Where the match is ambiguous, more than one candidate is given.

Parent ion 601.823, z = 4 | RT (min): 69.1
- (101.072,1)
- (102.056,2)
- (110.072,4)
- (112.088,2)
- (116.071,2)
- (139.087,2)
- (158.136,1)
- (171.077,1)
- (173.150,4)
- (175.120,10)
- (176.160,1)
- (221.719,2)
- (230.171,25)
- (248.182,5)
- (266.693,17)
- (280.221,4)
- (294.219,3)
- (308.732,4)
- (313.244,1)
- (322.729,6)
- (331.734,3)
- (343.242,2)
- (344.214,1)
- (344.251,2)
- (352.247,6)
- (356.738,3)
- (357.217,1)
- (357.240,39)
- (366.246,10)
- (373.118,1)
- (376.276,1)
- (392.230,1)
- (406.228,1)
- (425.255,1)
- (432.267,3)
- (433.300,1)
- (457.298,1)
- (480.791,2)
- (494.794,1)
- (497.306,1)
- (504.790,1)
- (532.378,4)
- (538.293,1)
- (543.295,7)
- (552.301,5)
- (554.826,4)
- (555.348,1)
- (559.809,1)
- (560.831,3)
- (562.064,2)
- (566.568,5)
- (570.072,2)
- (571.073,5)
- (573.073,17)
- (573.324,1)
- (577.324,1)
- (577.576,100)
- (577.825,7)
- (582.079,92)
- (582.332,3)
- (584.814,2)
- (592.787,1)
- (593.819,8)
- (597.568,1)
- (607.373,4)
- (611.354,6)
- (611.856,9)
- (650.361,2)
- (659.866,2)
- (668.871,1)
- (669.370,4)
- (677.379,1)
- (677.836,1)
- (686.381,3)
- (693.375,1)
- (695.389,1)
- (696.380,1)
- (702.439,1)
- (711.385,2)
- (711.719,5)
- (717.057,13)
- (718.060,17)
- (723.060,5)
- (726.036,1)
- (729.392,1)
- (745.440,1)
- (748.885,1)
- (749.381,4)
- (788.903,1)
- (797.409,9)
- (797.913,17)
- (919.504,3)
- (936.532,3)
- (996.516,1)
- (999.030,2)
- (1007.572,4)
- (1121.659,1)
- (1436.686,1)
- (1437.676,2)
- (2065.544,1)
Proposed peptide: [+229.1629]-K[+229.1629]GS[+79.9663]PC[+57.0215]DTLASSTEK[+229.1629]R
Estimated probability: 0.99
Modifications: a TMT 6/10/11-plex tag on the N-terminus, a TMT 6/10/11-plex tag on K1, phosphorylation on S3, carbamidomethylation on C5 and a TMT 6/10/11-plex tag on K14; Calculated monoisotopic mass: 2403.2438 Da; Cleavages seen: 12 of 14; Protein match: Nuclear receptor coactivator 1 (Ncoa1, P70365); Position in protein: 20-34; Taxon: Mus musculus; Observed mass: 2403.263 Da; Order taken from the database: S11-E13
Fragment annotation:
* 102.056 = immonium E
* 112.088 = immonium R-NH3
* 175.120 = y1
* 230.171 = whole tag
* 266.693 = y2^2
* 294.219 = b1^2
* 322.729 = b2^2
* 357.240 = b3-H3PO4^2
* 373.118 = PC[+57.0215]D internal
* 406.228 = b3^2
* 425.255 = y5^2
* 532.378 = y2
* 543.295 = b6-H3PO4^2
* 560.831 = y8^2
* 577.324 = parent-H3PO4^4
* 593.819 = b7-H3PO4^2
* 597.568 = parent-NH3^4
* 611.354 = y9^2
* 650.361 = b8-H3PO4^2
* 659.866 = y10-H2O^2
* 668.871 = y10^2
* 729.392 = b10-H3PO4^2
* 745.440 = y4-NH3
* 748.885 = y11^2
* 788.903 = y12-NH3^2
* 797.409 = y12^2
* 797.913 = y12^2 M+1
* 919.504 = y6-NH3
* 936.532 = y6
* 1007.572 = y7

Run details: The sample under study is from Mus musculus. Recorded for this sample: method: TMT labelled, phosphopeptide enrichment, LC-MS/MS. Digestion: trypsin. Fragmentation mode: HCD.